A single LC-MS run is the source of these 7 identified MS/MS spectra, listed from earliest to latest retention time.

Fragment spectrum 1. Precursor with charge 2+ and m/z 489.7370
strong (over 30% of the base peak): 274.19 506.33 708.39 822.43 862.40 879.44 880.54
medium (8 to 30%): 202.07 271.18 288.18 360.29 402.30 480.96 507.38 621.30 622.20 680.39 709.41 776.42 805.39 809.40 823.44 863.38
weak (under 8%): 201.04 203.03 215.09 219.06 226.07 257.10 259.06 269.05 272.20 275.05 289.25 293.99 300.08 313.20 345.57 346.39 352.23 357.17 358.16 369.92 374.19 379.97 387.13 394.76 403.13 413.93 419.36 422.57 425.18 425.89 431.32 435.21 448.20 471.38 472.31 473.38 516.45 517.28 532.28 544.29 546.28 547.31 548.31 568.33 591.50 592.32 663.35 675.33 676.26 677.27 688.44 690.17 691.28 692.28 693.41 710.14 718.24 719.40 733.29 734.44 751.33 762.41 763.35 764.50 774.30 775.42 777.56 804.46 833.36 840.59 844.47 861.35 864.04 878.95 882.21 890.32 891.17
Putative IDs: {"VGNSDSMLR": 0.99}
Calculated mass: 977.4600 Da
Bond coverage: 7 of 8
Precursor neutral mass: 977.459 Da
Fragment annotation: 271.18: b3+, 288.18: y2+, 358.16: b4+, 402.30: y3-NH3+, 419.36: y3+, 480.96: precursor-H2O++, 506.33: y4+, 507.38: y4+ isotope, 621.30: y5+, 622.20: y5+ isotope, 691.28: b7+, 692.28: b7+ isotope, 708.39: y6+, 709.41: y6+ isotope, 776.42: a8+, 805.39: y7-NH3+, 822.43: y7+, 823.44: y7+ isotope, 862.40: y8-NH3+, 863.38: y8-NH3+ isotope, 879.44: y8+, 880.54: y8+ isotope

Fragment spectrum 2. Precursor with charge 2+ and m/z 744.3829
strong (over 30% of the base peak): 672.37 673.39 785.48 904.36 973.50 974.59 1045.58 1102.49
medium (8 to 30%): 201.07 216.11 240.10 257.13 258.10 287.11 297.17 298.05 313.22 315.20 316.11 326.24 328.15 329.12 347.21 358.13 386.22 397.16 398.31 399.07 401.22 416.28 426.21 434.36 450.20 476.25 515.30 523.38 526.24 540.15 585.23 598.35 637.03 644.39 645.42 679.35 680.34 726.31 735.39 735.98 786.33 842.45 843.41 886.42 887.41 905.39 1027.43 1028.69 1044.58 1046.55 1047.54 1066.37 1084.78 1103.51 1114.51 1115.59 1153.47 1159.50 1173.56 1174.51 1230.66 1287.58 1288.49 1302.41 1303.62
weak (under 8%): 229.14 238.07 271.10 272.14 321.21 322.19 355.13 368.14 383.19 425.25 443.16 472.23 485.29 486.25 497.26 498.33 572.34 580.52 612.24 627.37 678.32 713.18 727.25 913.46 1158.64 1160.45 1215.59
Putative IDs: {"VTNAESTLPVEAEK": 0.99}
Calculated mass: 1486.7515 Da
Bond coverage: 10 of 13
Precursor neutral mass: 1486.751 Da
Fragment annotation: 201.07: b2+, 287.11: a3+, 297.17: b3-H2O+, 315.20: b3+, 347.21: y3+, 358.13: a4+, 368.14: b4-H2O+, 386.22: b4+, 476.25: y4+, 497.26: b5-H2O+, 498.33: b5-NH3+, 515.30: b5+, 585.23: b6-NH3+, 644.39: y12++, 672.37: y6+, 673.39: y6+ isotope, 735.39: precursor-H2O++, 785.48: y7+, 786.33: y7+ isotope, 886.42: y8+, 887.41: y8+ isotope, 913.46: b9+, 973.50: y9+, 974.59: y9+ isotope, 1102.49: y10+, 1103.51: y10+ isotope, 1173.56: y11+, 1287.58: y12+, 1288.49: y12+ isotope

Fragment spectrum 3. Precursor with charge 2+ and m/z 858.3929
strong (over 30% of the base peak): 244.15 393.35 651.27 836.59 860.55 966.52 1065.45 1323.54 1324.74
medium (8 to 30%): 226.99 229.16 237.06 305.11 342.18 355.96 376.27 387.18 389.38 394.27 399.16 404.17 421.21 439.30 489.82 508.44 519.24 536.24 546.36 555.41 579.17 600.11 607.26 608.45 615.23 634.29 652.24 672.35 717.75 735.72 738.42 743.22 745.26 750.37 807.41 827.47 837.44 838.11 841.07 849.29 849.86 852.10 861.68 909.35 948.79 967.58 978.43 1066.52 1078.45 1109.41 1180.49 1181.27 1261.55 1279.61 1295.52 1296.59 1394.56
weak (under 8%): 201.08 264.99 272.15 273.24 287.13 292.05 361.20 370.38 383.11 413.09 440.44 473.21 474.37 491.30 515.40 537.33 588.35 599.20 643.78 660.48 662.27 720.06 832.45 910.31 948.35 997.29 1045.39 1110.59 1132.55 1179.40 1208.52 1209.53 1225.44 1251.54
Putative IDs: {"TYRDDVGGNMVDAFR": 0.99}
Calculated mass: 1714.7733 Da
Bond coverage: 11 of 14
Precursor neutral mass: 1714.771 Da
Fragment annotation: 237.06: a2+, 264.99: b2+, 393.35: y3+ or a3+, 404.17: b3-NH3+, 421.21: b3+, 489.82: b9++, 491.30: y4-NH3+, 519.24: b4-NH3+, 536.24: b4+, 537.33: b4+ isotope, 555.41: b10++, 607.26: y5+, 634.29: b5-NH3+, 651.27: b5+, 652.24: b5+ isotope, 662.27: b12++, 738.42: y6+, 750.37: b6+, 807.41: b7+, 849.29: precursor-H2O++, 909.35: y8+, 910.31: y8+ isotope, 948.35: y9-H2O+, 966.52: y9+, 967.58: y9+ isotope, 978.43: b9+, 1065.45: y10+, 1066.52: y10+ isotope, 1109.41: b10+, 1110.59: b10+ isotope, 1180.49: y11+, 1208.52: b11+, 1209.53: b11+ isotope, 1295.52: y12+, 1296.59: y12+ isotope, 1323.54: b12+, 1394.56: b13+

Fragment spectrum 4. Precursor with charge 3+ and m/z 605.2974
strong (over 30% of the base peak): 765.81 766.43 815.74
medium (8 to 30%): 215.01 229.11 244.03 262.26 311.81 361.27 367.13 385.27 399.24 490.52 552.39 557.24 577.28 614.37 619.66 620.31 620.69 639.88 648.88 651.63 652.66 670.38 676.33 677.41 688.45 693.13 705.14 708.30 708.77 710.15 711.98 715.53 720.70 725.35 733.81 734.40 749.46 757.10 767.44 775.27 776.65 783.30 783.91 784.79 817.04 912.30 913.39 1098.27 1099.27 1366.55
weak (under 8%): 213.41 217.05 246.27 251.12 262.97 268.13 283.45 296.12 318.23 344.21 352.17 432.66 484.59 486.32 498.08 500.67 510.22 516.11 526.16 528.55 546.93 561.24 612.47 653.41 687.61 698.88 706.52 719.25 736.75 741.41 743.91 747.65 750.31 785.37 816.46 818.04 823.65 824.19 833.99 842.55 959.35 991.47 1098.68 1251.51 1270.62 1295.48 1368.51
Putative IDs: {"ALVDLGM[Oxidation]WHSPTEVDK": 0.99}
Calculated mass: 1812.8716 Da
Bond coverage: 11 of 15
Precursor neutral mass: 1812.870 Da
Fragment annotation: 244.03: y2-H2O+, 262.26: y2+, 344.21: y3-NH3+, 361.27: y3+, 367.13: y9+++, 399.24: b4+, 612.47: b11++, 614.37: y10-H2O++, 651.63: y11++, 670.38: y6-H2O+, 688.45: y6+, 708.77: y12++, 765.81: y13++, 775.27: y7+, 815.74: y14++, 912.30: y8+, 913.39: y8+ isotope, 1098.68: y9+

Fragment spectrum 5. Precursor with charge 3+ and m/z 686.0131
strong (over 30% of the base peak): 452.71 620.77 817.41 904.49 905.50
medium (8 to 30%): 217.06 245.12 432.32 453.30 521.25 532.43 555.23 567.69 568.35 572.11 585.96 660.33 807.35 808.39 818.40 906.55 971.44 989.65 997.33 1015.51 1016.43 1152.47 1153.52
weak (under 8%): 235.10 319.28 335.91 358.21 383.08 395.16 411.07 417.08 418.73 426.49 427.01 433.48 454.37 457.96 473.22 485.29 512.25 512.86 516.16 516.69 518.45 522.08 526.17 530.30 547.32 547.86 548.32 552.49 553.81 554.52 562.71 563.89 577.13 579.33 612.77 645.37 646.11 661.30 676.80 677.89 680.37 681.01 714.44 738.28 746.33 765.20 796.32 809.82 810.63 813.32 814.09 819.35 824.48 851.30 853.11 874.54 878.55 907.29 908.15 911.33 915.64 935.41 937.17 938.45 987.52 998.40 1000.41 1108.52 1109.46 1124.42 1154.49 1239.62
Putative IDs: {"SVDFRPDPTHPFLDLSGR": 0.99}
Calculated mass: 2055.0174 Da
Bond coverage: 9 of 17
Precursor neutral mass: 2055.017 Da
Fragment annotation: 432.32: y4+, 433.48: y4+ isotope, 452.71: y8++ or y12+++, 521.25: y9++, 530.30: y5-NH3+, 547.32: y5+, 567.69: b10-H2O++, 572.11: y10++, 585.96: y15+++, 620.77: y11++, 660.33: y6+, 661.30: y6+ isotope, 807.35: y7+, 817.41: b7+, 818.40: b7+ isotope, 904.49: y8+, 905.50: y8+ isotope, 1015.51: b9+, 1016.43: b9+ isotope, 1152.47: b10+, 1153.52: b10+ isotope, 1239.62: y11+

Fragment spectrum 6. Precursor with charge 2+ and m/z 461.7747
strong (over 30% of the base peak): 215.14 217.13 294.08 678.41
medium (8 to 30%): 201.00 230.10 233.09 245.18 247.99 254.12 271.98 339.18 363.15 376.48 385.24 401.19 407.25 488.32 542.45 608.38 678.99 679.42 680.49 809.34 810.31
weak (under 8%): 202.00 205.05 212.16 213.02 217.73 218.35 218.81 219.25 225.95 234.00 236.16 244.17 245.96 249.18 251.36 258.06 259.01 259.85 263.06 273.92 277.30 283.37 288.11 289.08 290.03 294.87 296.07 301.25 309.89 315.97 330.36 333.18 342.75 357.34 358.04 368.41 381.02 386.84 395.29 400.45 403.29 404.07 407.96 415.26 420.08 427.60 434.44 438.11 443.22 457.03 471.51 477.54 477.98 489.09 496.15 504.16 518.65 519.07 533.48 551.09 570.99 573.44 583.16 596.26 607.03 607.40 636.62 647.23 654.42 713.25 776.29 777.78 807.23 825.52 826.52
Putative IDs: {"LMASILFK": 0.98}
Calculated mass: 921.5358 Da
Bond coverage: 6 of 7
Precursor neutral mass: 921.535 Da
Fragment annotation: 217.13: a2+, 245.18: b2+, 288.11: a3+, 294.08: y2+, 385.24: b4-H2O+, 403.29: b4+, 407.25: y3+, 488.32: a5+, 607.40: y5+, 678.41: y6+, 809.34: y7+

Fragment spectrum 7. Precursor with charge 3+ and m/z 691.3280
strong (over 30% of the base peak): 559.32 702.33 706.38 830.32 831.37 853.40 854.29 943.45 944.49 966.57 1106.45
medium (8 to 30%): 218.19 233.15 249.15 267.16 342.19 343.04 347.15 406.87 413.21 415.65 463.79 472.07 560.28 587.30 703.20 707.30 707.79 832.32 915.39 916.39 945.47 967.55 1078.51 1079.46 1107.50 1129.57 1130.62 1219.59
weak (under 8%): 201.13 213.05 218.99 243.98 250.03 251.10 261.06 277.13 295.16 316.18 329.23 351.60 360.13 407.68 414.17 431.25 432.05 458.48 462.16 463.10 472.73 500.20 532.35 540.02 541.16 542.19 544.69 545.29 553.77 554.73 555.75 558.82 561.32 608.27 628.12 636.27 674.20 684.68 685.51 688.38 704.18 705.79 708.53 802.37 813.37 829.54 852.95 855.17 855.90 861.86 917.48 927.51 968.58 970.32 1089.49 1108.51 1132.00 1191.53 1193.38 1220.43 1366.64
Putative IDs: {"RNDNSDQLYIFFPDEAK": 0.99}
Calculated mass: 2070.9647 Da
Bond coverage: 12 of 16
Precursor neutral mass: 2070.962 Da
Fragment annotation: 201.13: y2-NH3+, 218.19: y2+, 329.23: y3-H2O+, 347.15: y3+, 415.65: b7++, 462.16: y4+, 472.07: b8++, 500.20: b4+, 553.77: b9++, 559.32: y5+, 560.28: y5+ isotope, 587.30: b5+, 688.38: y6-H2O+, 702.33: b6+, 703.20: b6+ isotope, 706.38: y6+, 707.30: y6+ isotope, 802.37: a7+, 813.37: b7-NH3+, 830.32: b7+, 831.37: b7+ isotope, 853.40: y7+, 854.29: y7+ isotope, 943.45: b8+, 944.49: b8+ isotope, 966.57: y8+, 967.55: y8+ isotope, 1089.49: b9-NH3+, 1106.45: b9+, 1107.50: b9+ isotope, 1129.57: y9+, 1130.62: y9+ isotope, 1219.59: b10+, 1220.43: b10+ isotope, 1366.64: b11+

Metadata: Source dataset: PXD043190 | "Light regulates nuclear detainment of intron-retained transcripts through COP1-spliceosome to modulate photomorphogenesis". Organism of origin: Arabidopsis thaliana. The study asks how light and the E3 ligase COP1 control intron retention and nuclear detainment of intron-retained transcripts through the spliceosome during Arabidopsis seedling photomorphogenesis. For this proteomics part, tagged dominant cop1-6 suppressor proteins (DCS1–DCS6) were immunoprecipitated from overexpression lines, and co-purified proteins were identified to define the DCS interactomes and their links to the spliceosome. Proteolysis was carried out with trypsin. MS2 spectra: HCD, acquired on Orbitrap Fusion. Fragment tolerance: 0.5 m/z.